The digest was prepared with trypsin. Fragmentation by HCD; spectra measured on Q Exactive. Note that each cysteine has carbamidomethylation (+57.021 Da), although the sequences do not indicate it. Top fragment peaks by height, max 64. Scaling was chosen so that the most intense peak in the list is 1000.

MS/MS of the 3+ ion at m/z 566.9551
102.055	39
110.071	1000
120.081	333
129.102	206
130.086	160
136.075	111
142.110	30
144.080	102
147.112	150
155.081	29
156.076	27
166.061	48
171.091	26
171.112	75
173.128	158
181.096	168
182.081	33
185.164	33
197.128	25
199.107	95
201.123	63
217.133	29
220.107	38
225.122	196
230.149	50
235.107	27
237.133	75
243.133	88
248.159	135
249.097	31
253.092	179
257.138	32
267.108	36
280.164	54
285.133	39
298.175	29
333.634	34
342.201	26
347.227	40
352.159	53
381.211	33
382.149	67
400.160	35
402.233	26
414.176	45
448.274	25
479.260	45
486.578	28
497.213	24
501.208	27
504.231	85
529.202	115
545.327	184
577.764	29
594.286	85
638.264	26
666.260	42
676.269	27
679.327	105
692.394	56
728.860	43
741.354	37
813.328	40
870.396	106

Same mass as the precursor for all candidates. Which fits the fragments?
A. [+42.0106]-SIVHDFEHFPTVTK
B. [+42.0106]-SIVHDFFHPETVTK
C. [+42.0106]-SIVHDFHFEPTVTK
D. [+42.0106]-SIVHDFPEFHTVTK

A - [+42.0106]-SIVHDFEHFPTVTK.

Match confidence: very high
Assignments: 110.071 -> imm(H), 120.081 -> imm(F), 129.102 -> y1-H2O, 225.122 -> b2-H2O, 545.327 -> y5, 253.092 -> int(HD), 181.096 -> int(PT-H2O), 130.086 -> y1-NH3, 173.128 -> int(TV-CO), 147.112 -> y1, 248.159 -> y2, 529.202 -> int(HDFE), 870.396 -> b7, 679.327 -> y11++, 199.107 -> int(PT), 243.133 -> b2, 504.231 -> b8++, 594.286 -> b5, 171.112 -> int(PT-CO), 237.133 -> int(VH), 201.123 -> int(TV), 692.394 -> y6, 280.164 -> int(PTV-H2O), 352.159 -> int(VHD), 230.149 -> y2-H2O, 479.260 -> b4, 414.176 -> int(FEH), 728.860 -> y12++, 347.227 -> y3, 102.055 -> a1, 285.133 -> int(HF), 741.354 -> b6, 267.108 -> int(EH), 400.160 -> int(HDF), 257.138 -> int(HF-CO), 249.097 -> int(EH-H2O), 298.175 -> int(PTV), 577.764 -> b9++, 342.201 -> b3, 448.274 -> y4